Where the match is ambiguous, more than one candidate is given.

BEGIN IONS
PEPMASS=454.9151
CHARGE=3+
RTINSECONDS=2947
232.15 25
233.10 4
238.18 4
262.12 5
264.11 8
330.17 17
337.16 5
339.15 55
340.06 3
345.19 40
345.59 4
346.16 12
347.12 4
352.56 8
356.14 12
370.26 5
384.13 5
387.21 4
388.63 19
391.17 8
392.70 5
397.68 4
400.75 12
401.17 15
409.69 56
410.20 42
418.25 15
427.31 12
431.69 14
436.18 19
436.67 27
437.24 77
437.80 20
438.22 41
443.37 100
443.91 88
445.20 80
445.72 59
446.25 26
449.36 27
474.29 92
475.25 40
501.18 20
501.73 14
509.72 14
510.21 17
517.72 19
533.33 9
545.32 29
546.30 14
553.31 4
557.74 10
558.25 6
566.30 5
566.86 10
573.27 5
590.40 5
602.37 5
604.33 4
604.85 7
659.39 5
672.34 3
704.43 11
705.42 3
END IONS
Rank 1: (tmtpro)-LDGNNAELGR (99%)
Modifications: a TMTpro tag on the N-terminus | Molecular formula: C50[13C]7H96N16[15N]2O20 | Calculated monoisotopic mass: 1361.7224 Da | Error: +0.8 ppm | Protein match: Succinate--CoA ligase [ADP-forming] subunit beta (sucC, A0A291QEH8) | Residues: 352-361 | Species: Streptomyces formicae | Precursor neutral mass: 1361.723 Da
Ions assigned: 232.15 -> y_2, 345.19 -> y_3, 474.29 -> y_4, 545.32 -> y_5, 659.39 -> y_6, 330.17 -> y_6^2, 387.21 -> y_7^2, 418.25 -> b_1, 533.33 -> b_2, 590.40 -> b_3, 704.43 -> b_4, 409.69 -> b_5^2, 445.20 -> b_6^2, 509.72 -> b_7^2, 566.30 -> b_8^2, 400.75 -> b_5-H2O^2, 705.42 -> b_4 M+1

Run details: organism=Streptomyces formicae. Conditions of this sample: material: whole-cell biomass; medium: SFM agar; time: 5 days growth. For digestion, trypsin was used. Recorded with CID fragmentation (instrument: Orbitrap Eclipse). Fragment masses are of low resolution, good to about 0.5 m/z.